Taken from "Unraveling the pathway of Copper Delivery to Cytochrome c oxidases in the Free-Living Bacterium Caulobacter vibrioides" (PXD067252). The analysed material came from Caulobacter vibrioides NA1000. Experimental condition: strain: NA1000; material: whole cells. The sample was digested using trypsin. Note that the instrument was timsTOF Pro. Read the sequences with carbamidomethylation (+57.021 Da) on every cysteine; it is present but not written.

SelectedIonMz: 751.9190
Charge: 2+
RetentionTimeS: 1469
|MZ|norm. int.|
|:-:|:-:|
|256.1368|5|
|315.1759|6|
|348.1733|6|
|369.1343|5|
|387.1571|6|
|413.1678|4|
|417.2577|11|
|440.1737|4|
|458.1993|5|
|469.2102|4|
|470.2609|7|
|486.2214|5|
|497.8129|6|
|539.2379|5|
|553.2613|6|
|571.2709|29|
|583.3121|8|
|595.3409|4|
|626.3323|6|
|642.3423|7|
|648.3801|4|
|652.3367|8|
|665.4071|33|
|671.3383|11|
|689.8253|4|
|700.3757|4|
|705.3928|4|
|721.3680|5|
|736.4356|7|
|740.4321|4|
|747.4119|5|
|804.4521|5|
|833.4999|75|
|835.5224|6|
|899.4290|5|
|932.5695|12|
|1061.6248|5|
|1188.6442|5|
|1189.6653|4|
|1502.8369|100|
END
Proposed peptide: LAEGAEVPAPPRPAK, 99%
Mods: none
Elemental formula: C67H111N19O20
Share of listed intensity explained: 68%
Bond coverage: 7 of 14
Observed mass: 1501.823 Da
Order not shown by the fragments: L1-E3, G4-A5, P10-R12, P13-K15
Ion assignments: 665.4071 y6; 736.4356 y7; 833.4999 y8; 417.2577 y8^2; 932.5695 y9; 1061.6248 y10; 1189.6653 y12; 595.3409 y12^2; 571.2709 b6; 1188.6442 b12; 648.3801 y6-NH3; 553.2613 b6-H2O; 652.3367 b7-H2O; 1502.8369 parent